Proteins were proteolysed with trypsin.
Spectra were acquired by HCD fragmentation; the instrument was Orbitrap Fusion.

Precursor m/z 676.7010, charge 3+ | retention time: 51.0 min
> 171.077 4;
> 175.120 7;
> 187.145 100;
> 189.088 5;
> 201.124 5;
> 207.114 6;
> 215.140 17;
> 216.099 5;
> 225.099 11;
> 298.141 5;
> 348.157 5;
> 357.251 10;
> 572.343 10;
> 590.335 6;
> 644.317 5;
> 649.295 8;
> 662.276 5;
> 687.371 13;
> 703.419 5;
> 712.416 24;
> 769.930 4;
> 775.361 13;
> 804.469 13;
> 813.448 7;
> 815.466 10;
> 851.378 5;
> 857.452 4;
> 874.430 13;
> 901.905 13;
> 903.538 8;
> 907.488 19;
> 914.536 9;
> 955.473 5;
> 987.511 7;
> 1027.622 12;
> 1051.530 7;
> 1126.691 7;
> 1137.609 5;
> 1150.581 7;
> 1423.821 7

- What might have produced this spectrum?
  TISTSDPAEVLVKN[Deamidated]SQPIK (prob. 98%)

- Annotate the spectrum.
  357.25 [y3+ +PIK], 572.34 [y5+ +SQ], 687.37 [y6+ +N[Deamidated]], 815.47 [y7+ +K], 914.54 [y8+ +V], 1027.62 [y9+ +L], 1126.69 [y10+ +V], 1423.82 [y13+ +PAE], 712.42 [y13++], 769.93 [y14++ +D], 813.45 [y15++ +S], 907.49 [y17++ +ST], 215.14 [b2+ +TI], 187.15 [a2+], 171.08 [int. ST-H2O], 189.09 [int. ST], 201.12 [int. IS], 216.10 [int. SQ], 298.14 [int. PAE]